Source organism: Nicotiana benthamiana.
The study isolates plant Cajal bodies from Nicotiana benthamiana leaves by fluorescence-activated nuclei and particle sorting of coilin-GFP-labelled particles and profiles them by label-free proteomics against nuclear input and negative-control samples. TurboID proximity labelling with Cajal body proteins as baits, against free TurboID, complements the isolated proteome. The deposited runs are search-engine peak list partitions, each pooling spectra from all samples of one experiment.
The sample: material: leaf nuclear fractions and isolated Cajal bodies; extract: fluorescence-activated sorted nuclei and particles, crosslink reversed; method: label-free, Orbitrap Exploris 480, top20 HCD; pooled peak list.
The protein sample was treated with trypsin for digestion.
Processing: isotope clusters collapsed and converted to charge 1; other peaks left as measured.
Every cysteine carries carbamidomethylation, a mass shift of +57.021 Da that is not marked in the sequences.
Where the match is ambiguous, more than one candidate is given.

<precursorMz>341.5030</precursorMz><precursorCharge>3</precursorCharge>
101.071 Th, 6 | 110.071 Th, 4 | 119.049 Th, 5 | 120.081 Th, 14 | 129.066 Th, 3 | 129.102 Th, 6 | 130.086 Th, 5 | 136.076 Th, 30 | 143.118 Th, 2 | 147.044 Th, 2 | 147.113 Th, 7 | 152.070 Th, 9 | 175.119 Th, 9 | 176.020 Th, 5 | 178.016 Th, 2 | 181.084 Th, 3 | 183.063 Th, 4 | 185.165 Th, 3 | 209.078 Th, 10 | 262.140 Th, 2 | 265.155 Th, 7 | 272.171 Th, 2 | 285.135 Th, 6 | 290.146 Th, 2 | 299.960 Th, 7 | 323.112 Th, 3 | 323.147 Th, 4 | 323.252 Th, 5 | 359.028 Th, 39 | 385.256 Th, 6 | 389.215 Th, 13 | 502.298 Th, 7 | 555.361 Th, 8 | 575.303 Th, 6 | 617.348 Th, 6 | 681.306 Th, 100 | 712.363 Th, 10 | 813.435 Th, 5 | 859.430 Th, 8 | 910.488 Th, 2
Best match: YFHAELDK
Estimated confidence: 99%
PTMs: none; Calculated mass: 1021.4869 Da; Share of listed intensity explained: 24%; Bond coverage: 5 of 7; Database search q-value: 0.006; Residues whose order the peaks leave open: A4-L6
Assignments:
110.07  immonium H
120.08  immonium F
129.10  y_1-H2O
130.09  y_1-NH3
136.08  immonium Y
147.11  y_1
262.14  y_2
575.30  y_5
712.36  y_6
859.43  y_7